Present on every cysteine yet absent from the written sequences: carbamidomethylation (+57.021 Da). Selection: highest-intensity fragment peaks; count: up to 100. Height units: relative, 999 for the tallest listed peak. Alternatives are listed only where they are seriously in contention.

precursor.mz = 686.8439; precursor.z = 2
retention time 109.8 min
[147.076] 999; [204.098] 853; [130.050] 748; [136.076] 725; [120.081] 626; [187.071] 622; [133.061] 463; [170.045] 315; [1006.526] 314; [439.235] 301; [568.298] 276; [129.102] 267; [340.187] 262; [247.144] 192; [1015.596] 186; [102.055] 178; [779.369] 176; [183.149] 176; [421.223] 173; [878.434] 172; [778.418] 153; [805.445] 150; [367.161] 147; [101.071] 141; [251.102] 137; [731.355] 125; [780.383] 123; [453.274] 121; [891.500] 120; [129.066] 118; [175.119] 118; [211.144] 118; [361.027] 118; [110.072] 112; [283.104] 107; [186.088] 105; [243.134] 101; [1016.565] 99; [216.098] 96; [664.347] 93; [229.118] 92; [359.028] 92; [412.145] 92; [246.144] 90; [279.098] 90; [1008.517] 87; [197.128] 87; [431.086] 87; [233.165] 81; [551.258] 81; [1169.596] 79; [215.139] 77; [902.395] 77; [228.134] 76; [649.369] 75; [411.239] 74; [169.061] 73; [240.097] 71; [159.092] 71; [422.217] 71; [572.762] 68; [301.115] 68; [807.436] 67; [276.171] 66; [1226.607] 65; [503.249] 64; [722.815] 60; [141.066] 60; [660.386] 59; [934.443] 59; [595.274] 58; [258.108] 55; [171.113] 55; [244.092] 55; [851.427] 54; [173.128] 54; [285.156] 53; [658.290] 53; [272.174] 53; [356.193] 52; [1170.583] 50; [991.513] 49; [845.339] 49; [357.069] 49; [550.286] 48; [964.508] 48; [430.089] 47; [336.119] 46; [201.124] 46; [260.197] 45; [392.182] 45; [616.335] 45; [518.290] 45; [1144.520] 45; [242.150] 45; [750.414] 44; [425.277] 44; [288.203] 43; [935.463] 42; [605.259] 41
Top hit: KFYPLEIDYGQ
Conf.: firm
Alternatives: -
Modifications: none | Elemental formula: C66H93N13O19 | Monoisotopic mass: 1371.6711 Da | Explained intensity: 60% | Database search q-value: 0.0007 | From protein: Poly [ADP-ribose] polymerase 1 (PARP1, P09874) | Location: 637-647 | Organism: Homo sapiens | Precursor neutral mass: 1371.673 Da
Fragment ions: 101.071 = Q immonium | 102.055 = E immonium | 120.081 = F immonium | 129.066 = y_1-H2O | 130.050 = y_1-NH3 | 136.076 = Y immonium | 147.076 = y_1 | 183.149 = PL-CO internal | 186.088 = y_2-H2O | 187.071 = y_2-NH3 | 201.124 = ID-CO internal | 204.098 = y_2 | 211.144 = PL internal | 215.139 = LE-CO internal | 229.118 = ID internal | 243.134 = LE internal | 251.102 = DY-CO internal | 276.171 = b_2 | 279.098 = DY internal | 336.119 = DYG internal | 340.187 = PLE internal | 367.161 = y_3 | 392.182 = IDY internal | 411.239 = a_3 | 421.223 = b_3-H2O | 439.235 = b_3 | 453.274 = PLEI internal | 503.249 = YPLE internal | 568.298 = PLEID internal | 595.274 = y_5 | 649.369 = b_5 | 778.418 = b_6 | 891.500 = b_7 | 934.443 = y_8 | 1006.526 = b_8 | 1169.596 = b_9 | 1226.607 = b_10

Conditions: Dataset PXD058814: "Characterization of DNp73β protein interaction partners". In terms of species, the sample is from Homo sapiens. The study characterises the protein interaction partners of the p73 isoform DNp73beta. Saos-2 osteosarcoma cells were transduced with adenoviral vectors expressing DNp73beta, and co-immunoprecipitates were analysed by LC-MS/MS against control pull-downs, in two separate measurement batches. Recorded for this sample: strain: Saos-2; material: cells; genotype: adenoviral overexpression of DNp73beta; extract: co-immunoprecipitate. enzyme=trypsin. How were the spectra acquired? On Q Exactive HF, using HCD.